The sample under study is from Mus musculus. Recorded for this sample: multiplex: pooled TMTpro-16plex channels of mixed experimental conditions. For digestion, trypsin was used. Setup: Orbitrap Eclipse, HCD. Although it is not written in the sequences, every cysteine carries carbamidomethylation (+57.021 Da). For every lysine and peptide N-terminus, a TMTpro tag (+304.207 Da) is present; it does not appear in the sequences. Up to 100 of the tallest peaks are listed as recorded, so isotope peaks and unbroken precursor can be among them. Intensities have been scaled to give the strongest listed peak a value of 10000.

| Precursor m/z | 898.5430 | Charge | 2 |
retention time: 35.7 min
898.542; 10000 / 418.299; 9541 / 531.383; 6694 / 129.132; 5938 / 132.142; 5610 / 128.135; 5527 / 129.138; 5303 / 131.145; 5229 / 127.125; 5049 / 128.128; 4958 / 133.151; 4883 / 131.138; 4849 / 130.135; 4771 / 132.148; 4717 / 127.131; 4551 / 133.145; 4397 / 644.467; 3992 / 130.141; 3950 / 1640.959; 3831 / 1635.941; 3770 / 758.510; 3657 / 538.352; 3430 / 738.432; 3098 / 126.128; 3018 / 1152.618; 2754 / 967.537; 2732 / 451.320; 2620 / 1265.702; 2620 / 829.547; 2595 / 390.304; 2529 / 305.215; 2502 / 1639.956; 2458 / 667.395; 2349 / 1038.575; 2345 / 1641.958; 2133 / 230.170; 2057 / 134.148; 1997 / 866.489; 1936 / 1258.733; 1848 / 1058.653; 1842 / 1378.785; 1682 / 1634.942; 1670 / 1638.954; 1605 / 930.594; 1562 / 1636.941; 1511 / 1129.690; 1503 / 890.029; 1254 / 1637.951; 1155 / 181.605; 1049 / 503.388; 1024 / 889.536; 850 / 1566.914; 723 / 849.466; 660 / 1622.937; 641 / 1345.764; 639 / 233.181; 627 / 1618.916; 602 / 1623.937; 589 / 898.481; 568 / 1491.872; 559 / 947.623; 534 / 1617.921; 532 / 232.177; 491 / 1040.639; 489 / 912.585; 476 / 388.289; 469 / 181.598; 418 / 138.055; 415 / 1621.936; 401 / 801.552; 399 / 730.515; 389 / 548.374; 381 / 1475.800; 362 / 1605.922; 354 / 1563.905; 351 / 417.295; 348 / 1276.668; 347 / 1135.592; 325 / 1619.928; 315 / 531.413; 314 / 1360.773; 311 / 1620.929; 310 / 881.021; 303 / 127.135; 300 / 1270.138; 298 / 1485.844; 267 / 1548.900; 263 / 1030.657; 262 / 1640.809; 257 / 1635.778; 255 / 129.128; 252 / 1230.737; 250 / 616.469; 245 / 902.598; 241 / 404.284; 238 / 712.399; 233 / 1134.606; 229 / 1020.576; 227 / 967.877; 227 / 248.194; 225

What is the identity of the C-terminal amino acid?
K, lysine.

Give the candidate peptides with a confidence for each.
{"LILNATQAESK": "99%"}

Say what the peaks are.
tag reporter 126.128, tag reporter 127.125, tag reporter 127.131, tag reporter 127.135, tag reporter 128.128, tag reporter 128.135, tag reporter 129.128, tag reporter 129.132, tag reporter 129.138, tag reporter 130.135, tag reporter 130.141, tag reporter 131.138, tag reporter 131.145, tag reporter 132.142, tag reporter 132.148, tag reporter 133.145, tag reporter 133.151, tag reporter 134.148, whole tag 305.215, a1 390.304, b1 418.299, y1 451.320, a2 503.388, b2 531.383, y2 538.352, a3 616.469, b3 644.467, y3 667.395, a4 730.515, y4 738.432, b4 758.510, a5 801.552, b5 829.547, y5-NH3 849.466, y5 866.489, parent-H2O^2+ 889.536, parent-NH3^2+ 890.029, parent^2+ 898.542, a6 902.598, b6-H2O 912.585, b6 930.594, y6 967.537, a7 1030.657, y7 1038.575, b7-H2O 1040.639, b7 1058.653, b8 1129.690, y8-H2O 1134.606, y8-NH3 1135.592, y8 1152.618, a9 1230.737, b9 1258.733, y9 1265.702, b10 1345.764, y10-H2O 1360.773, y10 1378.785